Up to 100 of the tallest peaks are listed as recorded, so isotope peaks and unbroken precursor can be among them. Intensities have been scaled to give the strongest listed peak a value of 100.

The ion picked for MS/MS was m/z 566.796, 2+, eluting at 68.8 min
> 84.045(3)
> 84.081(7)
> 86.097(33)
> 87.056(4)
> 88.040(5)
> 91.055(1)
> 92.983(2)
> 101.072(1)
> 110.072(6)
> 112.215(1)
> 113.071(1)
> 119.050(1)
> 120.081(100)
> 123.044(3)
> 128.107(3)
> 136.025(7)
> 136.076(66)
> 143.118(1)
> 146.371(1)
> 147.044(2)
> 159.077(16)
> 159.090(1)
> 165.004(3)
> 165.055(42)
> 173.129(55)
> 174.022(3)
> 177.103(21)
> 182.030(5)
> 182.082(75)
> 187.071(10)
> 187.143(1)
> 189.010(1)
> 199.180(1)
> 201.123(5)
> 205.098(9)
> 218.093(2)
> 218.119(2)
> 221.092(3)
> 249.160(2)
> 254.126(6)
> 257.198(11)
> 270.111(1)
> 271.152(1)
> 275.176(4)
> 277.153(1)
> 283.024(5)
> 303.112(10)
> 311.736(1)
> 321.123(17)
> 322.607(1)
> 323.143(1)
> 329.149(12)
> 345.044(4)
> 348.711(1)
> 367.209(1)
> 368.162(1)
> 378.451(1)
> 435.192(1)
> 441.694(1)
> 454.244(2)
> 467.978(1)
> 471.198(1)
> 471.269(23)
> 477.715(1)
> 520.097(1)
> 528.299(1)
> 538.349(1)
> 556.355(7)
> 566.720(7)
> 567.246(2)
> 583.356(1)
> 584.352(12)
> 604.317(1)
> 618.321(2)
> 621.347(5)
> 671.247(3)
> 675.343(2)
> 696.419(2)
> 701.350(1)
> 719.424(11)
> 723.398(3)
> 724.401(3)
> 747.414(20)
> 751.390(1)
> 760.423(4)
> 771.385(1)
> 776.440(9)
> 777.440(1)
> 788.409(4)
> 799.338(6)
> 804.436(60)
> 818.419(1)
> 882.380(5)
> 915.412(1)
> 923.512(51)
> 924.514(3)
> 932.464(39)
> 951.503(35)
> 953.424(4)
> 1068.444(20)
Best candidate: SINRIYGFY (confident, 99%)
Chemical formula: C54H77N13O14
Intensity explained: 70%
Backbone bonds with an ion: 7 of 8
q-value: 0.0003
Residues the ladder does not order: S1-I2
Fragment annotation: 86.10 is immonium L/I, 87.06 is immonium N, 120.08 is immonium F, 136.08 is immonium Y, 173.13 is a2, 177.10 is internal-GF-CO, 182.08 is y1, 201.12 is b2, 205.10 is internal-GF, 221.09 is internal-YG, 249.16 is internal-IY-CO, 271.15 is internal-NR, 277.15 is internal-IY, 329.15 is y2, 368.16 is y3-H2O, 454.24 is b4-NH3, 471.27 is b4, 556.36 is a5, 584.35 is b5, 719.42 is a6, 747.41 is b6, 776.44 is a7, 777.44 is a7 13C, 804.44 is b7, 818.42 is y6, 923.51 is a8, 924.51 is a8 13C, 932.46 is y7, 951.50 is b8

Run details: Taxonomy: Homo sapiens. The sample: extract: MHC class I immunoprecipitated peptides. Protease: none. Instrument of acquisition: orbitrap.